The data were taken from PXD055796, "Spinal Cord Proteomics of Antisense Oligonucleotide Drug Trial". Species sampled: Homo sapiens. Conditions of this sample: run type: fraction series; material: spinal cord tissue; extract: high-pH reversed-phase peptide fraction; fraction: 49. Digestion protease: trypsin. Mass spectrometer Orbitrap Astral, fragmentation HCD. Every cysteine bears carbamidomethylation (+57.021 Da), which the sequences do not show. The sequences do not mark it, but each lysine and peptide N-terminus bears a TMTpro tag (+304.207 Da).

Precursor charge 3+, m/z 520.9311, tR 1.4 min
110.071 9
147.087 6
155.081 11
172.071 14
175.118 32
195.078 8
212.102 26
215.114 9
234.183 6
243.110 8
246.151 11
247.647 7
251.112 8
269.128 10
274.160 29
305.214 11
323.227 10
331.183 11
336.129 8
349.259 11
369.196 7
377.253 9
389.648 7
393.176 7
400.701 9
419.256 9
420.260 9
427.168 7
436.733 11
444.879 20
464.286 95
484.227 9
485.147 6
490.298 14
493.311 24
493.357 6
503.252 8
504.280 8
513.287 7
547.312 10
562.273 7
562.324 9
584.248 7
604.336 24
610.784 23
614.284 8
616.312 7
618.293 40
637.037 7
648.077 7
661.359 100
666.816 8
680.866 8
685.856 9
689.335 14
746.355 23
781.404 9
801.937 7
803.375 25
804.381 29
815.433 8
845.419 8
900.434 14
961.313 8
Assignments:
m/z 172.071: internal GGG
m/z 175.118: y1
m/z 212.102: internal GGP
m/z 215.114: y4-H2O²⁺
m/z 243.110: internal GAGG
m/z 305.214: intact tag
m/z 419.256: b2
m/z 490.298: b3
m/z 547.312: b4
m/z 604.336: b5
m/z 618.293: y7
m/z 661.359: b6
m/z 689.335: y8
m/z 746.355: y9
m/z 803.375: y10
m/z 815.433: b8
m/z 900.434: y11
Peptide candidates: {"GGAGGGPGGAGGGSGQR": 0.99}
Molecular formula: C55[13C]7H102N22[15N]2O23; Error: -0.7 ppm; Matched intensity: 41%; Bond coverage: 10 of 16; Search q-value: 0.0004; Source protein: Phosphofurin acidic cluster sorting protein 1 (PACS1, Q6VY07); Protein positions: 5-21; Species: Homo sapiens; Order not fixed by the main ion series: G1-G2, G11-Q16